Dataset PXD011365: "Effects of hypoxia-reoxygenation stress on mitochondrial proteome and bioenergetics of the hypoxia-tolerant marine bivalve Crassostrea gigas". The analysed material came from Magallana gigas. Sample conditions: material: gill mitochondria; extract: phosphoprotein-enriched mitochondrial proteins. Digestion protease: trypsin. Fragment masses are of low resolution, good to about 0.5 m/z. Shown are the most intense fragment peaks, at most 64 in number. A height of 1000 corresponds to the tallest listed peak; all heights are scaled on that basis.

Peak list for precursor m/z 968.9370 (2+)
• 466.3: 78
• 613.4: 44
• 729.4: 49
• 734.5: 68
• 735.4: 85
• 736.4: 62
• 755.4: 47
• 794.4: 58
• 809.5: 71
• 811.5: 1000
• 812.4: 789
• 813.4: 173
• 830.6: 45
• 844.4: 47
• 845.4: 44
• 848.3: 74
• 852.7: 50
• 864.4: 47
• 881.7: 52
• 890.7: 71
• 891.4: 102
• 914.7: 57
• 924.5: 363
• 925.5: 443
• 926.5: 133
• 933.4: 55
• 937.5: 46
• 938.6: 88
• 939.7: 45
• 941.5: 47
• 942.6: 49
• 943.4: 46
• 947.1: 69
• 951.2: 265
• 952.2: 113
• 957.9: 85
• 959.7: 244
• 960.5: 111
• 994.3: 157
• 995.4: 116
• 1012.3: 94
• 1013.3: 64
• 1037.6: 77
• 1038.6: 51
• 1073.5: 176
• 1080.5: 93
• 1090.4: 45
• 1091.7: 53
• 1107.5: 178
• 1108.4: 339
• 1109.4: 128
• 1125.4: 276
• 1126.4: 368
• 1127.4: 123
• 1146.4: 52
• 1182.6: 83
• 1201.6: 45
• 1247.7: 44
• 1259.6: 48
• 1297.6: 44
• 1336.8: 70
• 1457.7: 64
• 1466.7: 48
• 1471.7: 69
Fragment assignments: no ion series assigned
Candidate: no peptide assigned
Neutral mass: 1935.859 Da